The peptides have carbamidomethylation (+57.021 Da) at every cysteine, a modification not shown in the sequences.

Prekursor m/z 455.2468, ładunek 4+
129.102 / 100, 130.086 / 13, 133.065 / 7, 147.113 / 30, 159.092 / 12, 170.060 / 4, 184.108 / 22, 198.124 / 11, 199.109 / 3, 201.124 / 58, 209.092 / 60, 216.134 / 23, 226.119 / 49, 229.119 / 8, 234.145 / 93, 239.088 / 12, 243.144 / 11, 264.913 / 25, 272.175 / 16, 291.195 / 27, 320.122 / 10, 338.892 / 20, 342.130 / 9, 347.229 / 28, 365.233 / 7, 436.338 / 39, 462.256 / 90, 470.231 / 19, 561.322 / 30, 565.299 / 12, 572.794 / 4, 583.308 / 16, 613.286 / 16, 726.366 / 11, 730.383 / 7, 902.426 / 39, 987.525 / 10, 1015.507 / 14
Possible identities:
1. NKPEDKLFGDLVDISK (prob. 0.90)
Modifications: none
Elemental formula: C81H132N20O27
Mass error: +0.6 ppm
Matched peaks:
m/z 129.102: y1-H2O
m/z 130.086: y1-NH3
m/z 147.113: y1
m/z 216.134: y2-H2O
m/z 226.119: b2-NH3
m/z 234.145: y2
m/z 243.144: b2
m/z 320.122: internal FGD
m/z 342.130: internal PED
m/z 347.229: y3
m/z 462.256: y4
m/z 561.322: y5
m/z 583.308: internal PEDKL

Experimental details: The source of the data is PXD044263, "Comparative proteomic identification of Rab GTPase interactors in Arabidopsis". The sample was taken from Arabidopsis thaliana. Sample conditions: strain: Col-0; material: roots; treatment: naphthyl acetic acid; dose: 5 µM; time: 3 days after treatment (17 days growth); medium: 0.3x Murashige and Skoog, 1% sucrose, liquid; extract: anti-GFP co-immunoprecipitation of crosslinked microsomes. The protease here was trypsin. Instrument of acquisition: Q Exactive.